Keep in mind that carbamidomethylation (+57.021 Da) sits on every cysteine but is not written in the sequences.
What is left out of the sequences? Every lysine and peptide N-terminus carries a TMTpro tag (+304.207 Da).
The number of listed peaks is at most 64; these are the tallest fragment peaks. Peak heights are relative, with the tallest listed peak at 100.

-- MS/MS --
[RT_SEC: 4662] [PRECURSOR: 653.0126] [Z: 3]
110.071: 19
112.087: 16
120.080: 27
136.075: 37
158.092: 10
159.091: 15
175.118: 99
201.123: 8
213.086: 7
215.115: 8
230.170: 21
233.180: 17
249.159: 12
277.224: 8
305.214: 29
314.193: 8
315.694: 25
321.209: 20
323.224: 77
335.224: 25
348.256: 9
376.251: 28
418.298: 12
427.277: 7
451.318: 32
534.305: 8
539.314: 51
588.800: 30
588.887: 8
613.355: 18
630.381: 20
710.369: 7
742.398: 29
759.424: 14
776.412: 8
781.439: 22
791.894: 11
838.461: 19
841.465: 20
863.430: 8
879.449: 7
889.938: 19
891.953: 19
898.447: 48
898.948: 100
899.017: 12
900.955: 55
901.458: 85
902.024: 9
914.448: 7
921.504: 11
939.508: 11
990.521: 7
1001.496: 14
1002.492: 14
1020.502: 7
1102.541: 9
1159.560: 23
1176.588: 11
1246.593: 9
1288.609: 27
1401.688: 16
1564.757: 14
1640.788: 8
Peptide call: AYLEGTCVEWLRR (0.99)
PTMs: only the fixed ones | Chemical formula: C81[13C]7H138N22[15N]2O24S | Calculated monoisotopic mass: 1956.0212 Da | Precursor error: -2.7 ppm | Share of listed intensity explained: 49% | Bonds covered: 8 of 12 | From protein: HLA class I histocompatibility antigen, C alpha chain (HLA-C, P10321) | Species: Homo sapiens | Residues the ladder does not order: L3-E4, C7-V8, W10-R12
Peak assignments: {"y1": 175.118, "b2": 539.314, "immonium Y": 136.075, "y9^2": 588.800, "y5-NH3": 742.398, "whole tag": 305.214, "b1": 376.251, "y10-NH3": 1288.609, "y4^2": 315.694, "y9-NH3": 1159.560, "b4": 781.439, "y4": 630.381, "y6-NH3": 841.465, "b5": 838.461, "b12^2": 891.953, "y4-NH3": 613.355, "y11-NH3": 1401.688, "immonium R-NH3": 112.087, "immonium W": 159.091, "y7-NH3 M+1": 1002.492, "y7-NH3": 1001.496, "y12-NH3": 1564.757, "y5": 759.424, "y9": 1176.588, "b6-H2O": 921.504, "b6": 939.508, "y1-NH3": 158.092, "a1": 348.256, "y8-NH3": 1102.541, "y2-NH3": 314.193, "y3-NH3": 427.277}

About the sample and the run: Sample: Homo sapiens. Digested with trypsin. Recorded with HCD fragmentation (instrument: Orbitrap Exploris 480).